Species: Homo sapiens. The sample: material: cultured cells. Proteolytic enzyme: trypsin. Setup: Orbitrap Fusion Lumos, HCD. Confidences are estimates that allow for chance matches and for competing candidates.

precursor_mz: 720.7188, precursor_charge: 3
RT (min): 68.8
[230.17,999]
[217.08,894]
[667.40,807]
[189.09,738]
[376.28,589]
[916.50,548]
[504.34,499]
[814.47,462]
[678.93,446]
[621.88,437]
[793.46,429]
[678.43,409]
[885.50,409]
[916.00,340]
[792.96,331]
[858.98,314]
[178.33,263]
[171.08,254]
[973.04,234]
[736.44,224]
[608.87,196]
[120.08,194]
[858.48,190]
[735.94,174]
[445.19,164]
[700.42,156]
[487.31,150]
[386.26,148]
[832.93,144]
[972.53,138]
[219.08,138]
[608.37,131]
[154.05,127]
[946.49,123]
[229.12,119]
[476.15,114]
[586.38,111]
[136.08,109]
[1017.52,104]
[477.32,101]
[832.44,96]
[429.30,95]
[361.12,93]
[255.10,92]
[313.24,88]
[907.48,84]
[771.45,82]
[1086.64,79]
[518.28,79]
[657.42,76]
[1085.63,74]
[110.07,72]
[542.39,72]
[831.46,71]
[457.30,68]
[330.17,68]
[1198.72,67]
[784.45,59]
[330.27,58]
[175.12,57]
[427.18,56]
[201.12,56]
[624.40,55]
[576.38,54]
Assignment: SEIDMNDIK(+229.16)AFYQK(+229.16) (confidence 99%)
PTMs: a TMT 6/10/11-plex tag on K9 and a TMT 6/10/11-plex tag on K14 | Monoisotopic mass: 2159.1338 Da | Mass error: +0.3 ppm | Matched intensity: 80% | Bond coverage: 12 of 13 | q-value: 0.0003 | Organism: Homo sapiens | Measured neutral mass: 2159.135 Da | Residues whose order the peaks leave open: S1-E2
Peak identities: imm F (120.08), imm Y (136.08), a2 (189.09), internal ID-CO (201.12), b2 (217.08), internal ID (229.12), intact tag (230.17), b3 (330.17), internal DMN (361.12), y1 (376.28), b4-H2O (427.18), internal K(+229.16)A (429.30), b4 (445.19), internal DMND (476.15), y2-NH3 (487.31), y2 (504.34), internal IK(+229.16)A (542.39), internal DIK(+229.16) (586.38), y6++ (621.88), internal DIK(+229.16)A (657.42), y3 (667.40), y7++ (678.43), y7++ iso1 (678.93), internal NDIK(+229.16) (700.42), y8++ (735.94), y8++ iso1 (736.44), y9-NH3++ (784.45), y9++ (792.96), y9++ iso1 (793.46), y4 (814.47), y10++ (858.48), y10++ iso1 (858.98), y5 (885.50), y11-NH3++ (907.48), y11++ (916.00), y11++ iso1 (916.50), y12++ (972.53), y12++ iso1 (973.04)